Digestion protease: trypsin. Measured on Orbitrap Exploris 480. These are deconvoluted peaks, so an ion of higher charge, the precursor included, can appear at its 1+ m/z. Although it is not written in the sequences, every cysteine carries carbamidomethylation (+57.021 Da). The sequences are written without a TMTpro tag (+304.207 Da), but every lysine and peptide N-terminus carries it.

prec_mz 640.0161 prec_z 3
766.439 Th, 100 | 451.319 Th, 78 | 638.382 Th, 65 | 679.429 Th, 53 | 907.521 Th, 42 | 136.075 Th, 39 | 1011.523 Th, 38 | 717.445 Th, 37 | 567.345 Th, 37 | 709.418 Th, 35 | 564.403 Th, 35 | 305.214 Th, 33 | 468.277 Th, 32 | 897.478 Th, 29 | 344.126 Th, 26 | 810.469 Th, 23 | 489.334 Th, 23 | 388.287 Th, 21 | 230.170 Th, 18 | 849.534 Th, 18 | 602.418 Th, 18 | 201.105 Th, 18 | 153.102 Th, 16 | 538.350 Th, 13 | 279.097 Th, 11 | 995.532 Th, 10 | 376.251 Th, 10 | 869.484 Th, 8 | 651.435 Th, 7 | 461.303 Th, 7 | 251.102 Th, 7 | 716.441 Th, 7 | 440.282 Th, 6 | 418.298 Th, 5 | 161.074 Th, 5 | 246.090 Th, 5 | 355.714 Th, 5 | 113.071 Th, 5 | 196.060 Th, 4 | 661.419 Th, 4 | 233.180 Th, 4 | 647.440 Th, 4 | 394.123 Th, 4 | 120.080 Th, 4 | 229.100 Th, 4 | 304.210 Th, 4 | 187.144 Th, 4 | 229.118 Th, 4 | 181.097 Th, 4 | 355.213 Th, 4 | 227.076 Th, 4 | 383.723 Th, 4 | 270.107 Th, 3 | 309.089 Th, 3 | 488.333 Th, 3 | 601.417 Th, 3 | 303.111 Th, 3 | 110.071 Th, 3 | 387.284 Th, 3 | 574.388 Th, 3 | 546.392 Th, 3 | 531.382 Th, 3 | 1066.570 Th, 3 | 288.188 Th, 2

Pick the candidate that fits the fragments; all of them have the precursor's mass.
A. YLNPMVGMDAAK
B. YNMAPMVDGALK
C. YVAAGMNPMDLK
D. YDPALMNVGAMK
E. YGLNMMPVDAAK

It is C, YVAAGMNPMDLK. The b and y ions that match come to 3 for A, 3 for B, 12 for C, 4 for D and 3 for E.

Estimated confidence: 0.99
Fragment matches:
* 451.319 = y1
* 564.403 = y2
* 679.429 = y3
* 810.469 = y4
* 907.521 = y5
* 468.277 = b1
* 567.345 = b2
* 638.382 = b3
* 709.418 = b4
* 766.439 = b5
* 897.478 = b6
* 1011.523 = b7
* 546.392 = y2-H2O
* 661.419 = y3-H2O
* 440.282 = a1
* 869.484 = a6
* 201.105 = internal PM-CO
* 229.100 = internal PM
* 229.118 = internal DL
* 246.090 = internal MN
* 303.111 = internal GMN
* 344.126 = internal PMD
* 136.075 = Imm-Y
* 305.214 = tag ion